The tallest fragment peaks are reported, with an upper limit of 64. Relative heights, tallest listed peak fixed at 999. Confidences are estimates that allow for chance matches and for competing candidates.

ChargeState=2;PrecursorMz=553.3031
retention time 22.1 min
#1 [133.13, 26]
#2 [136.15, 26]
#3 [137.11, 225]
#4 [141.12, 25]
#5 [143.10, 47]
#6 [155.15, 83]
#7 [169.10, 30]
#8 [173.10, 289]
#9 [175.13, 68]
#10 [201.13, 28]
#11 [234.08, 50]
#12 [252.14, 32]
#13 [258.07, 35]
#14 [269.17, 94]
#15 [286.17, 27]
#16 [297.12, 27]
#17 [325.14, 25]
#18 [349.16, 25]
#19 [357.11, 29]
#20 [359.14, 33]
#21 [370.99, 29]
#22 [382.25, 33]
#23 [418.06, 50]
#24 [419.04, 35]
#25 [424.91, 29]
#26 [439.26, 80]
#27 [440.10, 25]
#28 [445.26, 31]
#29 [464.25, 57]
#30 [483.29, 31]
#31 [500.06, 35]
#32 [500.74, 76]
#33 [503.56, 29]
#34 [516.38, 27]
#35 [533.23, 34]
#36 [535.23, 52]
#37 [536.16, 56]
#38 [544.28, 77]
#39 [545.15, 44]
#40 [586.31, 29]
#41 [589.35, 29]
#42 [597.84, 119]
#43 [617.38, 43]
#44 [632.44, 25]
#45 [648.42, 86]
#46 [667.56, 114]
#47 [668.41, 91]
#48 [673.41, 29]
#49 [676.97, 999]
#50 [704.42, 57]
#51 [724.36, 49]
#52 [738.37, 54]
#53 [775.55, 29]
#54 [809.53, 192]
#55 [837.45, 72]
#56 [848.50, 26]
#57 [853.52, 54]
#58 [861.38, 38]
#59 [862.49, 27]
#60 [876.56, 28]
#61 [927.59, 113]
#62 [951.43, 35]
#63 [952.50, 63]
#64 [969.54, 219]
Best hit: K[+8.0142]C[+57.0215]AADLGLNK[+8.0142] [near certain]
Elemental formula: C33[13C]12H80N10[15N]4O15S
Theoretical neutral mass: 1104.5932 Da
Precursor mass error: -1.4 ppm
Cleavages seen: 7 of 9
Source protein: Adenosine 5'-monophosphoramidase HINT1 (HINT1, P49773)
Fragment matches:
#1 [133.13, 26] = unassigned
#2 [136.15, 26] = unassigned
#3 [137.11, 225] = y1-H2O+
#4 [141.12, 25] = unassigned
#5 [143.10, 47] = unassigned
#6 [155.15, 83] = y1+
#7 [169.10, 30] = unassigned
#8 [173.10, 289] = unassigned
#9 [175.13, 68] = unassigned
#10 [201.13, 28] = unassigned
#11 [234.08, 50] = unassigned
#12 [252.14, 32] = y2-NH3+
#13 [258.07, 35] = unassigned
#14 [269.17, 94] = y2+ or a2+
#15 [286.17, 27] = unassigned
#16 [297.12, 27] = b2+
#17 [325.14, 25] = unassigned
#18 [349.16, 25] = unassigned
#19 [357.11, 29] = unassigned
#20 [359.14, 33] = unassigned
#21 [370.99, 29] = unassigned
#22 [382.25, 33] = y3+
#23 [418.06, 50] = unassigned
#24 [419.04, 35] = unassigned
#25 [424.91, 29] = unassigned
#26 [439.26, 80] = unassigned
#27 [440.10, 25] = unassigned
#28 [445.26, 31] = unassigned
#29 [464.25, 57] = unassigned
#30 [483.29, 31] = unassigned
#31 [500.06, 35] = unassigned
#32 [500.74, 76] = unassigned
#33 [503.56, 29] = unassigned
#34 [516.38, 27] = unassigned
#35 [533.23, 34] = unassigned
#36 [535.23, 52] = unassigned
#37 [536.16, 56] = unassigned
#38 [544.28, 77] = unassigned
#39 [545.15, 44] = unassigned
#40 [586.31, 29] = unassigned
#41 [589.35, 29] = unassigned
#42 [597.84, 119] = unassigned
#43 [617.38, 43] = unassigned
#44 [632.44, 25] = unassigned
#45 [648.42, 86] = unassigned
#46 [667.56, 114] = y6+
#47 [668.41, 91] = unassigned
#48 [673.41, 29] = unassigned
#49 [676.97, 999] = unassigned
#50 [704.42, 57] = unassigned
#51 [724.36, 49] = b7+
#52 [738.37, 54] = y7+
#53 [775.55, 29] = unassigned
#54 [809.53, 192] = y8+
#55 [837.45, 72] = b8+
#56 [848.50, 26] = unassigned
#57 [853.52, 54] = unassigned
#58 [861.38, 38] = unassigned
#59 [862.49, 27] = unassigned
#60 [876.56, 28] = unassigned
#61 [927.59, 113] = unassigned
#62 [951.43, 35] = unassigned
#63 [952.50, 63] = y9-NH3+
#64 [969.54, 219] = y9+

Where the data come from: The sample was taken from Homo sapiens. Sample conditions: strain: HEK293 Flp-In T-REx; material: whole cell lysate; medium: SILAC DMEM high glucose with 10% dialyzed FBS; time: 72 h after siRNA transfection; silac mix: TRABD siRNA versus non-targeting siRNA. The proteins had been digested by trypsin. Fragmentation: HCD; instrument: Orbitrap Ascend. Expect fragment mass errors of up to 0.5 m/z.